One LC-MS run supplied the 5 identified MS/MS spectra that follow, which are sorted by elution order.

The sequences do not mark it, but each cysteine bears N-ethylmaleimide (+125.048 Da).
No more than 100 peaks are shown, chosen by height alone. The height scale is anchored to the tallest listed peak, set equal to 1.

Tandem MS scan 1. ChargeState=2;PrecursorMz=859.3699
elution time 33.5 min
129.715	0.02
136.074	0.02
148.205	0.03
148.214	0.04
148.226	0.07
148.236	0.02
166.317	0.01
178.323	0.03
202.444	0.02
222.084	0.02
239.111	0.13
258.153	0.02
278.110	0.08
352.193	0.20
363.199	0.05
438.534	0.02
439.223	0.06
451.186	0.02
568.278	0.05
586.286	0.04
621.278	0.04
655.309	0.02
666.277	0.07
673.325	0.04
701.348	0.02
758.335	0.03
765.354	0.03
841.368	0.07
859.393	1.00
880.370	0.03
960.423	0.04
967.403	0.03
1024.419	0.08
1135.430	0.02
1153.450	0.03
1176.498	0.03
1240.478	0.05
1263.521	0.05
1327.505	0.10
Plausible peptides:
1. YGGLSSEGSDVGSAEM(ox)R - probable
Identified fragments:
ion	m/z
Y immonium	136.074
y2-CH4SO	258.153
b3	278.110
y3	451.186
y6	666.277
y7-CH4SO	701.348
y8	880.370
y10-CH4SO	960.423
y9	967.403
y10	1024.419
y12-CH4SO	1176.498
y13-CH4SO	1263.521

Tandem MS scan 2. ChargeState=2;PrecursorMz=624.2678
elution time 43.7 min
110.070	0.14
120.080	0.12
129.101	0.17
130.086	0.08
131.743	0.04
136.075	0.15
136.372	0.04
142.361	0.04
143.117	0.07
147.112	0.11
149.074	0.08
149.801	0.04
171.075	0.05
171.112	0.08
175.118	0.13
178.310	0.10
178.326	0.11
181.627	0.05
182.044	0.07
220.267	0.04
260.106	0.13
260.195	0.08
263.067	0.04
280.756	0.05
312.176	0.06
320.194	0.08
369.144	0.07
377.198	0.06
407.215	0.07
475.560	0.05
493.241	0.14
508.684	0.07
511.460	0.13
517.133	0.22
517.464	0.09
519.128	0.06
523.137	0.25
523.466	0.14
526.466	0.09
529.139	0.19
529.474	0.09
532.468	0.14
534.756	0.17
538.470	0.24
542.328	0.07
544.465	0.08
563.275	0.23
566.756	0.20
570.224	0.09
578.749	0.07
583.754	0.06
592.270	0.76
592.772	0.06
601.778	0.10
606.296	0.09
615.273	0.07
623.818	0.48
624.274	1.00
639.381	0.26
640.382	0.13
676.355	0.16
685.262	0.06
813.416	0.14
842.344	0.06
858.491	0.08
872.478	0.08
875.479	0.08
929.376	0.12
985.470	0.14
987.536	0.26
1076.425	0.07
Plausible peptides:
1. DM(ox)GDHLWMAR - confident
Identified fragments:
ion	m/z
H immonium	110.070
y1	175.118
b2	263.067
y3	377.198
y6++	407.215
y8++	493.241
y9-CH4SO++	534.756
y4	563.275
y9++	566.756
precursor-CH4SO++	592.270
precursor-CH4SO++ 13C	592.772
precursor-H2O++	615.273
y5	676.355
b6	685.262
y6	813.416
y8	985.470

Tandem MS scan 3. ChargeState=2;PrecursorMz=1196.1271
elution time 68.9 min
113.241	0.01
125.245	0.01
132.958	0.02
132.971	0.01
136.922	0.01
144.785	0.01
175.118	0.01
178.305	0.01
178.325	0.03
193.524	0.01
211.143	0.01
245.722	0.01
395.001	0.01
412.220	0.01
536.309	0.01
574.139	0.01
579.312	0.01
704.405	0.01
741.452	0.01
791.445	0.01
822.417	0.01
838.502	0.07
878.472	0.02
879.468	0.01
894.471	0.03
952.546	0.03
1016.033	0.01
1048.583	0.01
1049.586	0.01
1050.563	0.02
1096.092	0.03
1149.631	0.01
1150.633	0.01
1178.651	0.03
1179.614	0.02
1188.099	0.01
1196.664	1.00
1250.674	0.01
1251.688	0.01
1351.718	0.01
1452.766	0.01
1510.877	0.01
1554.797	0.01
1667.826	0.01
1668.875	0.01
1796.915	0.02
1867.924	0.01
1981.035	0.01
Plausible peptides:
1. NSPILAQNTTTTTGISSPSFVVR - probable
Identified fragments:
ion	m/z
y1	175.118
b4	412.220
b6-NH3	579.312
y6	704.405
y7	791.445
y8	878.472
y8 13C	879.468
y10	1048.583
y10 13C	1049.586
y11	1149.631
y11 13C	1150.633
y12	1250.674
y13	1351.718
y14	1452.766

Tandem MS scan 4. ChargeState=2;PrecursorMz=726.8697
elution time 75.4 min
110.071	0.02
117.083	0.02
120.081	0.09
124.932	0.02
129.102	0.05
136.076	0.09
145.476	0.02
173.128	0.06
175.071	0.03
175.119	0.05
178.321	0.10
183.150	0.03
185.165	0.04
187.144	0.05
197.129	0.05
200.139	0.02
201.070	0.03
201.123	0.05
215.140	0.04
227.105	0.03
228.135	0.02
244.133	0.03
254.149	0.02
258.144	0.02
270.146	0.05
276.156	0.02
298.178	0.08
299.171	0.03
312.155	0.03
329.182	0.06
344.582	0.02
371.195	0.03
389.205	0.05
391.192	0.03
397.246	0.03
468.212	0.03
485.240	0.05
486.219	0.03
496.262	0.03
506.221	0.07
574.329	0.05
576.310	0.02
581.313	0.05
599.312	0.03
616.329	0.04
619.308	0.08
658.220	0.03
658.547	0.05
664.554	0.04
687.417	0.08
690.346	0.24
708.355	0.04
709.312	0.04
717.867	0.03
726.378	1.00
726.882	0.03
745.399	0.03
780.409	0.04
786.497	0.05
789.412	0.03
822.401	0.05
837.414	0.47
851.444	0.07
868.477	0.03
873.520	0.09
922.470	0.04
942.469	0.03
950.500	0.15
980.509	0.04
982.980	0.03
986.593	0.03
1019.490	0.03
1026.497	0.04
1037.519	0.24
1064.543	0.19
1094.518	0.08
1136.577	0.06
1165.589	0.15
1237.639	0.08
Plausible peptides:
1. SSLTNLFAIDSER - confident
Identified fragments:
ion	m/z
F immonium	120.081
internal-SL-CO	173.128
b2	175.071
y1	175.119
internal-LT-CO	187.144
internal-LT-H2O	197.129
internal-NL-CO	200.139
internal-SL	201.123
internal-LT	215.140
internal-NL	228.135
b3-H2O	270.146
internal-LTN	329.182
b4-H2O	371.195
b4	389.205
y3	391.192
b5-H2O	485.240
b5-NH3	486.219
y4	506.221
b6-NH3	599.312
b6	616.329
y5	619.308
y6	690.346
precursor-H2O++	717.867
b7-H2O	745.399
y7	837.414
y8	950.500
y9	1064.543
y10	1165.589

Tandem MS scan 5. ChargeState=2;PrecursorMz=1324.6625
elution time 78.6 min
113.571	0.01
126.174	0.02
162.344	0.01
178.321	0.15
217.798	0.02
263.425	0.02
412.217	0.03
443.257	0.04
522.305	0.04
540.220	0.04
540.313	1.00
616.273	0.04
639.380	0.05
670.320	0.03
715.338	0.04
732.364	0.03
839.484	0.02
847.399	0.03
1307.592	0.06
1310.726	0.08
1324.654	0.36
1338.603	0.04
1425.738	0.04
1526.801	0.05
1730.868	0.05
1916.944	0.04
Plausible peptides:
1. LGNYANVDAGFTDPLSSSSLVPPAQK - probable
Identified fragments:
ion	m/z
y4	443.257
y5	540.313
b6-NH3	616.273
y6	639.380
b7-NH3	715.338
b7	732.364
y8	839.484
b8	847.399
y13	1310.726
precursor++	1324.654
b13	1338.603
y14	1425.738
y15	1526.801
y17	1730.868
y19	1916.944

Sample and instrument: Species listed for the study: Yarrowia lipolytica and Rhodotorula toruloides. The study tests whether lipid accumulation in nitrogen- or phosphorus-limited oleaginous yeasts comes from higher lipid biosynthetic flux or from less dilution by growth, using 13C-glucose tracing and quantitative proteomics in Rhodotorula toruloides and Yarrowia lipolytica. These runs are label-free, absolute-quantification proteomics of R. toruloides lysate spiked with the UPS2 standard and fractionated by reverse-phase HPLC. The sample: strain: IFO0880; material: cells; method: label-free data-dependent acquisition, Orbitrap Fusion Lumos. Protease for the digest: trypsin. Precursor fragmentation: HCD.